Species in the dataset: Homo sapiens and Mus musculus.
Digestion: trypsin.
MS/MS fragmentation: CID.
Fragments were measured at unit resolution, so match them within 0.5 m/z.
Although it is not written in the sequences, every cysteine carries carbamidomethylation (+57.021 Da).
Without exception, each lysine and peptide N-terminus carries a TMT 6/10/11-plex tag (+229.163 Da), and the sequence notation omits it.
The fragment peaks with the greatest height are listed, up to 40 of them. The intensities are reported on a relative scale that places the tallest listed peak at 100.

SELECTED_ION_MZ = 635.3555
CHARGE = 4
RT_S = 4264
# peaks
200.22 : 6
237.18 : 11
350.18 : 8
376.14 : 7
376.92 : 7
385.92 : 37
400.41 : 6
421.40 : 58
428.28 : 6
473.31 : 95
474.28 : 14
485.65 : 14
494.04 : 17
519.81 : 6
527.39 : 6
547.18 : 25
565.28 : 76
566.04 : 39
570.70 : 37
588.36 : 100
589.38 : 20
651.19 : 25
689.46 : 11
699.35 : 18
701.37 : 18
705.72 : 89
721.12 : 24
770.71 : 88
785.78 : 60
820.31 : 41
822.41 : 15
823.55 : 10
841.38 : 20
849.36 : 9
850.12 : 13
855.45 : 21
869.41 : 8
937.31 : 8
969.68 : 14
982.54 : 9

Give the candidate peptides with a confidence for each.
VQIEAAQCPDVVVAQIDPK - high

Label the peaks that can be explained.
588.36 (y3), 473.31 (y2), 705.72 (y11^2), 770.71 (b12^2), 785.78 (y12^2), 421.40 (b6^2), 820.31 (b13^2), 385.92 (b5^2), 721.12 (b11^2), 855.45 (b14^2), 589.38 (y3 iso1), 841.38 (b6), 699.35 (b4), 701.37 (y4), 474.28 (y2 iso1), 969.68 (b7), 237.18 (y2^2), 982.54 (y7-17), 849.36 (y13^2), 350.18 (b4^2), 376.14 (y1)

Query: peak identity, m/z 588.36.
m/z 588.36 is labelled y3, which refers to the last 3 residues (DPK), charge 1+.

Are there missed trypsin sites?
Zero missed sites.

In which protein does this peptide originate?
Gem-associated protein 2 (GEMIN2, O14893, Homo sapiens), residues 56 to 74 (not unique: other genes encoding it, 1).

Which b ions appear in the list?
b4, b5, b6, b7, b11, b12, b13 and b14.